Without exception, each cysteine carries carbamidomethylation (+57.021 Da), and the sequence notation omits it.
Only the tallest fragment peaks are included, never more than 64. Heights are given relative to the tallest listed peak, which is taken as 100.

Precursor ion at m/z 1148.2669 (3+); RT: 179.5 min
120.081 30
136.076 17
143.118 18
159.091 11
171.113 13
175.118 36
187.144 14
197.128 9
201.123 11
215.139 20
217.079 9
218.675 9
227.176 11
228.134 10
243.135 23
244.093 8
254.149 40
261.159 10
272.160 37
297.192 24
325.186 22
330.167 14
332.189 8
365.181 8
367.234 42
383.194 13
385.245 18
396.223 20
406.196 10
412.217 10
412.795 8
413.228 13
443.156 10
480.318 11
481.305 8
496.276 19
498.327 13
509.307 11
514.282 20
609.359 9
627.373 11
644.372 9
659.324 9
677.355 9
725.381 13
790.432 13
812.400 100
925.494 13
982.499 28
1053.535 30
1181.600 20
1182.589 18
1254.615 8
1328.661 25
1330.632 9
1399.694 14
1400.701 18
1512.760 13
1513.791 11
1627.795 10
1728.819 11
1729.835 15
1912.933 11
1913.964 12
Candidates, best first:
1. GLTLLEYISESPGGIALTDLAFQAGLPNSTTHR | near certain, 99%
PTMs: none; Molecular formula: C153H244N40O50; Calculated mass: 3441.7780 Da; Protein: Acetate operon repressor (iclR, B4EYS3); Residues: 33-65; Taxon: Proteus mirabilis; Precursor neutral mass: 3441.779 Da
Explained peaks:
* 812.400 = y7
* 367.234 = b4-18
* 254.149 = b3-18
* 272.160 = b3
* 175.118 = y1
* 120.081 = immonium F
* 1053.535 = y10
* 982.499 = y9
* 1328.661 = y12
* 243.135 = internal LE
* 325.186 = internal LPN
* 396.223 = internal PGGIA
* 1181.600 = y11
* 514.282 = y4
* 215.139 = internal LT
* 143.118 = a2
* 1400.701 = y13+i
* 385.245 = b4
* 136.076 = immonium Y
* 1399.694 = y13
* 330.167 = internal ISE
* 187.144 = internal LT-28
* 413.228 = y3
* 498.327 = b5
* 171.113 = b2
* 790.432 = b7
* 925.494 = y8
* 480.318 = b5-18
* 627.373 = b6
* 509.307 = internal PGGIAL
* 201.123 = internal IS
* 227.176 = internal LL
* 406.196 = internal LEY
* 1627.795 = y15
* 228.134 = internal GGI
* 412.217 = internal LPNS
* 609.359 = b6-18
* 197.128 = internal LT-18
* 217.079 = internal SE

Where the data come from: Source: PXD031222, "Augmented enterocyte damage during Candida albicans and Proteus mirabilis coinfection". Species listed for the study: Candida albicans and Proteus mirabilis HI4320. Sample conditions: strain: HI4320; medium: KBM cell culture medium; treatment: none (unconditioned medium); time: 5 h. Protein cleavage by trypsin. The peptides were measured on Q Exactive HF.